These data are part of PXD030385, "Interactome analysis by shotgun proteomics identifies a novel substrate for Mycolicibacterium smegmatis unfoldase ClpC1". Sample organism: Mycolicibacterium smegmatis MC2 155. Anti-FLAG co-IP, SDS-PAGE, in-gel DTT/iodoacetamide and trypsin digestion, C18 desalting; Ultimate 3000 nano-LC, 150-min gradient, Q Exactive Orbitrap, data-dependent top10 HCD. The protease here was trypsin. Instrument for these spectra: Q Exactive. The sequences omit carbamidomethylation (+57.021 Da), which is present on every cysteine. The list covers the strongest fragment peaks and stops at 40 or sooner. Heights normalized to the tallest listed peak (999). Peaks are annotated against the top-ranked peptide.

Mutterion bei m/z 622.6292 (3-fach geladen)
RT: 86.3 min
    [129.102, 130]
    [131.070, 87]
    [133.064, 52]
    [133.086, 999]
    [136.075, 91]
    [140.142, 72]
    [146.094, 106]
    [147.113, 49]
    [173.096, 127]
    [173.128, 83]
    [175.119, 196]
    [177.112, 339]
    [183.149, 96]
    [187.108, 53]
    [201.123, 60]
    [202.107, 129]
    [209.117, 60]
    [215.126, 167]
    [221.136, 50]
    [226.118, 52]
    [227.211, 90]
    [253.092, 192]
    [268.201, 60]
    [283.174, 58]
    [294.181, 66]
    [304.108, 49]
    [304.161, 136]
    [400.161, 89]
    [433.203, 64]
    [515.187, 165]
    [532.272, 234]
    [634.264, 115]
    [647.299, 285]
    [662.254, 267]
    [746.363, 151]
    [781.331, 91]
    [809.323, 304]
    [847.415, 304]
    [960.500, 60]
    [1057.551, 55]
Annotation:
mz,ion
175.119,y1 +R
304.161,y2 +E
433.203,y3 +E
532.272,y4 +V
647.299,y5 +D
746.363,y6 +V
847.415,y7 +T
960.500,y8 +L
1057.551,y9 +P
253.092,b2 +DH
400.161,b3 +F
515.187,b4 +D
662.254,b5 +F
809.323,b6 +F
634.264,a5
781.331,a6
173.128,int(TV-28)
201.123,int(TV)
Sequences that fit:
#1 DHFDFFPLTVDVEER, probability 99%
Chemical formula: C86H120N20O27; Mass error: +1.4 ppm; Bond coverage: 13 of 14; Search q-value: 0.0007; Protein match: Polyribonucleotide nucleotidyltransferase (pnp, A0QVQ5); Location: 64-78; Protein's organism: Mycolicibacterium smegmatis; Neutral mass: 1864.866 Da